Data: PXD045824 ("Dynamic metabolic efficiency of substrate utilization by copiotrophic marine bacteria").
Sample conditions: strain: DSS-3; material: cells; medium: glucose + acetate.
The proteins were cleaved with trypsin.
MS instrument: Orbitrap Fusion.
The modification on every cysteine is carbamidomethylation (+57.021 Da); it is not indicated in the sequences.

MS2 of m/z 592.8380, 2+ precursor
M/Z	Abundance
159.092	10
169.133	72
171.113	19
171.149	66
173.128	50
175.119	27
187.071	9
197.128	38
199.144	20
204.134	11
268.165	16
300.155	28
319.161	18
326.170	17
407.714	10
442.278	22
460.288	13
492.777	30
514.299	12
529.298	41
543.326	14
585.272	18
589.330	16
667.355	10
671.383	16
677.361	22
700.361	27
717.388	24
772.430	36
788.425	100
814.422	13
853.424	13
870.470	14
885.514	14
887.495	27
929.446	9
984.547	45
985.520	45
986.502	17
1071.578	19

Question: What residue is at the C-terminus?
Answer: Arginine [R].

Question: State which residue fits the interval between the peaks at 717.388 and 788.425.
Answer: The difference is 71.037, which corresponds to alanine (A), residue mass 71.037.

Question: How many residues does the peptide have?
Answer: A total of 11 residues.

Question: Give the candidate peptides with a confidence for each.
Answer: SIPVAQEIATR
Confidence: 99%

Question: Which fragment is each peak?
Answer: 175.119 y1, 460.288 y4, 589.330 y5, 717.388 y6, 788.425 y7, 887.495 y8, 984.547 y9, 492.777 y9++, 442.278 y4-H2O, 700.361 y6-NH3, 870.470 y8-NH3, 173.128 a2, 268.165 int(PVA)

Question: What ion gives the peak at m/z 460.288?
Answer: m/z 460.288 is due to y4, that is, the last 4 residues (IATR), charge 1+.

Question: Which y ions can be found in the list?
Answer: y1, y4, y5, y6, y7, y8 and y9.

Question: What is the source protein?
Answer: Sulfite reductase, putative (SPO2634, Q5LQ62, Ruegeria pomeroyi), residues 425 to 435.